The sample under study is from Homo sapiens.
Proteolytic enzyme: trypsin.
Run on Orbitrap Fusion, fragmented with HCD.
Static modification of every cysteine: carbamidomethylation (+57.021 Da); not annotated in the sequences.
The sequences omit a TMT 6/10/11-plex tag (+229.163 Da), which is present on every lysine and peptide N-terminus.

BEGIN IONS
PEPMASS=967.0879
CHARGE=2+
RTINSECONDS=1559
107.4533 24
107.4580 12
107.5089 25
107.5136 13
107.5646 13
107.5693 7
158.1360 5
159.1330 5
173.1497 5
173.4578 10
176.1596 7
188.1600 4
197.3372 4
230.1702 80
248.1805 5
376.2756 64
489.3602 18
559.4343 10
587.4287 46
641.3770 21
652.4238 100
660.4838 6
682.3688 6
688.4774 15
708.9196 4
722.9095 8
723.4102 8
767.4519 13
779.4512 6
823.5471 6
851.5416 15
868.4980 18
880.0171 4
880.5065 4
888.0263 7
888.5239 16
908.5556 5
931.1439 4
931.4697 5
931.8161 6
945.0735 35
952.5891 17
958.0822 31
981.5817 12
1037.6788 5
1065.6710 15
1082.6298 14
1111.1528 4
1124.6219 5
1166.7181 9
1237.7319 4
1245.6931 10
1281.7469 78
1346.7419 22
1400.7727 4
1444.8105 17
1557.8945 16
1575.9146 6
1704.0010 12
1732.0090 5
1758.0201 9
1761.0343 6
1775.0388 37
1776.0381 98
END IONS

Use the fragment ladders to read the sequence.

Precursor (2+) at m/z 967.0879: neutral mass 1932.161 Da.

y series from the C-terminal end, starting value H2O + H+ (19.018):
y1 376.2756: +357.2578 = K(+229.16)
y2 489.3602: +113.0846 = L/I
y3 652.4238: +163.0636 = Y
y4 767.4519: +115.0281 = D
y5 868.4980: +101.0461 = T
y6 981.5817: +113.0837 = L/I
y7 1082.6298: +101.0481 = T
y8 1245.6931: +163.0633 = Y
y9 1346.7419: +101.0488 = T
Taking the last y ion from MH+ leaves 586.43 = K(+229.16) with the terminal +229.16

From the N-terminus, the b series, with one proton (1.007) as its origin:
b1 587.4287: +586.4214 = K(+229.16) with the terminal +229.16
b2 688.4774: +101.0487 = T
b3 851.5416: +163.0642 = Y
b4 952.5891: +101.0475 = T
b5 1065.6710: +113.0819 = L/I
b6 1166.7181: +101.0471 = T
b7 1281.7469: +115.0288 = D
b8 1444.8105: +163.0636 = Y
b9 1557.8945: +113.0840 = L/I
The last b ion falls 357.26 short of MH+ minus water, which corresponds to K(+229.16)

Match = KTYTLTDYLK, mass (calc.) = 1932.154 Da. The mass differences alone cannot distinguish L from I.

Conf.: firm
Peak identities: 652.4238 y3+; 230.1702 cleaved tag; 1281.7469 b7+; 376.2756 y1+; 587.4287 b1+; 958.0822 p-H2O++; 1346.7419 y9+; 641.3770 b7++; 489.3602 y2+; 868.4980 y5+; 952.5891 b4+; 1444.8105 b8+; 1557.8945 b9+; 1065.6710 b5+; 851.5416 b3+; 688.4774 b2+; 1082.6298 y7+; 767.4519 y4+; 981.5817 y6+; 1245.6931 y8+; 559.4343 a1+; 1166.7181 b6+; 723.4102 b8++ isotope; 722.9095 b8++; 823.5471 a3+; 779.4512 b9++; 660.4838 a2+; 1037.6788 a5+